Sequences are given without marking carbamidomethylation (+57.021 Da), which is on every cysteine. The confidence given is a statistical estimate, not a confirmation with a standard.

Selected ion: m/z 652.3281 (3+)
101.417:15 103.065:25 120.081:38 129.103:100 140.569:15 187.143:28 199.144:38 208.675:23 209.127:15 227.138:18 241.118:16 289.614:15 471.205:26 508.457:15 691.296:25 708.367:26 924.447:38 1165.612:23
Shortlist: {"[Delta:H(2)C(2)]-LSEDYGVLKTDEGIAYR": "40%"}
Annotated peaks: y8 (924.447) | a2 (199.144) | b4 (471.205) | y6 (708.367) | b6 (691.296) | y10 (1165.612) | b2 (227.138) | b2-18 (209.127)

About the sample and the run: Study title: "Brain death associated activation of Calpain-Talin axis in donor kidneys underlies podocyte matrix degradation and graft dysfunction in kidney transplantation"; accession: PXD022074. organism=Homo sapiens. Experimental condition: run type: fraction series; material: kidney cortex biopsy, pooled; fraction: gel slice 20. Protease used: trypsin. The mass spectrometer was Q Exactive HF.